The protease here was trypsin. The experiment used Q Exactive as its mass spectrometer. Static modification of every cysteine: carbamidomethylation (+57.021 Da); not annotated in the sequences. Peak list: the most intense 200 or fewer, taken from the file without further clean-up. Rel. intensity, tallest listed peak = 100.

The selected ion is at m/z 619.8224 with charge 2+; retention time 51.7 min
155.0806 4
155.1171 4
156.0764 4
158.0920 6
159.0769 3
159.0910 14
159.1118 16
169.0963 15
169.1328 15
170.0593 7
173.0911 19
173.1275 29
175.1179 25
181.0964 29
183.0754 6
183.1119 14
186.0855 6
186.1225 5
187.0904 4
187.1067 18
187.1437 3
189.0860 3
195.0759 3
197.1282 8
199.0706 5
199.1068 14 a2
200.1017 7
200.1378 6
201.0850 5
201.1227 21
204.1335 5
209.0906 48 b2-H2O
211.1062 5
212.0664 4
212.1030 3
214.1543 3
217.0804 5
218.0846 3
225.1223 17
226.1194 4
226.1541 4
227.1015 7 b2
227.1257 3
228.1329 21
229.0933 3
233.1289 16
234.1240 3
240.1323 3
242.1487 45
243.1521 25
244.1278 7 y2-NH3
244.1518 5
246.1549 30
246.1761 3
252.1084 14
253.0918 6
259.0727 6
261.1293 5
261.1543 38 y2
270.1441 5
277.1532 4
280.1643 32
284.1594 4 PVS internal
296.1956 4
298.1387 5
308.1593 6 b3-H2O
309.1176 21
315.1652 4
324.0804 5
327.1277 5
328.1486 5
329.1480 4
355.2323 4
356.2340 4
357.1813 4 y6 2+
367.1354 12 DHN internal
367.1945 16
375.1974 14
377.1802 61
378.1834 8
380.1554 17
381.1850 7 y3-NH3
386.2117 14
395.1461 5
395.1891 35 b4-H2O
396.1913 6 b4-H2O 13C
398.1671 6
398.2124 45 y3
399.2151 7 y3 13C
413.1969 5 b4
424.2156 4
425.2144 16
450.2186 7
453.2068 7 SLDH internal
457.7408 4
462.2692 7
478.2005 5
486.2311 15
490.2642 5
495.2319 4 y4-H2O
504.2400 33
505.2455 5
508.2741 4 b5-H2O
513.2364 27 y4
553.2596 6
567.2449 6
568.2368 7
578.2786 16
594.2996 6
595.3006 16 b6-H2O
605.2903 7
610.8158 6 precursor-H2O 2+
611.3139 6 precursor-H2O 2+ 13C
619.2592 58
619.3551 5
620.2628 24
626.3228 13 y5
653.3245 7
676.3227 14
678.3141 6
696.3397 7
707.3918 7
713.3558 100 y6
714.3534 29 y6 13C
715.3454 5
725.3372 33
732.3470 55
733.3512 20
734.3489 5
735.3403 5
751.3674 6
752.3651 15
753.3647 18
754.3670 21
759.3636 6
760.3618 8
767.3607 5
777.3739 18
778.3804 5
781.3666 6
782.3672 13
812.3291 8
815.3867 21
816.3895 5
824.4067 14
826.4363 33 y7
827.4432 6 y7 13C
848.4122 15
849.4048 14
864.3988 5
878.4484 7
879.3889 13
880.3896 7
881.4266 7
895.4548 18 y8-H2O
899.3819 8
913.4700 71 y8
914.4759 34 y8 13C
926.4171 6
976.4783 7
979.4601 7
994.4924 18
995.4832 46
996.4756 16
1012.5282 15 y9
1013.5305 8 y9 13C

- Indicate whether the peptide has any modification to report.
  Nope.

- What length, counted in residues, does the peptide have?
  Length: 11 residues.

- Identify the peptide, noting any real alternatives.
  - EPVSLSLDHNK - 0.99

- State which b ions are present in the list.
  b2 and b4.

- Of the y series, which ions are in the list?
  y2, y3, y4, y5, y6, y7, y8 and y9.

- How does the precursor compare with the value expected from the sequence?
  The mass error is 0.0 ppm, as the calculated m/z is 619.8224.